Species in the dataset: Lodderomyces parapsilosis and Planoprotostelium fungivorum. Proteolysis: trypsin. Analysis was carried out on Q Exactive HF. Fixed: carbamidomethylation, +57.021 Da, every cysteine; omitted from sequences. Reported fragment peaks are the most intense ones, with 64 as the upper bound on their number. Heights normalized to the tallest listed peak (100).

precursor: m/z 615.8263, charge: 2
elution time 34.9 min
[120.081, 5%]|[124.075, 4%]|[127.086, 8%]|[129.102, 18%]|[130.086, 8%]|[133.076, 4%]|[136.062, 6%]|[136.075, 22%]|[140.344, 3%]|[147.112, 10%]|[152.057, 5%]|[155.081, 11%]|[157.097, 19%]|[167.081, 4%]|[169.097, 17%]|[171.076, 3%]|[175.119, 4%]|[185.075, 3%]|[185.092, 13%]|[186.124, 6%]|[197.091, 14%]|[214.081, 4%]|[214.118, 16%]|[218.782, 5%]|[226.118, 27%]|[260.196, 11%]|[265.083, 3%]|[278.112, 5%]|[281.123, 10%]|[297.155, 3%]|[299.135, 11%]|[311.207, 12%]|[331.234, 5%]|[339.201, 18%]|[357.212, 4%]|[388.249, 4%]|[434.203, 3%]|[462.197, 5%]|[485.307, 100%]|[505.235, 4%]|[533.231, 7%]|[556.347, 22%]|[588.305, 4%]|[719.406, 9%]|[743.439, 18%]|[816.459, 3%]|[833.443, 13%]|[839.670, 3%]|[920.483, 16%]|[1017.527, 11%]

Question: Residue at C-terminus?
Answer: Lysine, K.

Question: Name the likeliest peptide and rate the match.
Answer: VNPSNYAPGALK
Assignment confidence: secure, 99%

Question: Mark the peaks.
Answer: [(127.086, "int PG-CO"), (129.102, "y1-H2O"), (130.086, "y1-NH3"), (136.075, "immonium Y"), (147.112, "y1"), (155.081, "int PG"), (157.097, "int PS-CO"), (167.081, "int PS-H2O"), (169.097, "int AP"), (185.092, "int PS"), (186.124, "a2"), (197.091, "b2-NH3"), (214.118, "b2"), (226.118, "int APG"), (260.196, "y2"), (278.112, "int NY"), (281.123, "int NPS-H2O"), (297.155, "int APGA"), (299.135, "int NPS"), (331.234, "y3"), (339.201, "int PGAL"), (388.249, "y4"), (462.197, "int PSNY"), (485.307, "y5"), (533.231, "int PSNYA"), (556.347, "y6"), (719.406, "y7"), (833.443, "y8"), (920.483, "y9"), (1017.527, "y10")]

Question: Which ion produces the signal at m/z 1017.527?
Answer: The m/z 1017.527 peak is y10, meaning the last 10 residues (PSNYAPGALK), charge 1+.

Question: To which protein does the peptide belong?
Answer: Protein kinase domain-containing protein (PROFUN_01643, A0A2P6NTV1, Planoprotostelium fungivorum), residues 136 to 147.

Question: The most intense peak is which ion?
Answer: mz=485.307; ion=y5; description=the last 5 residues (PGALK), charge 1+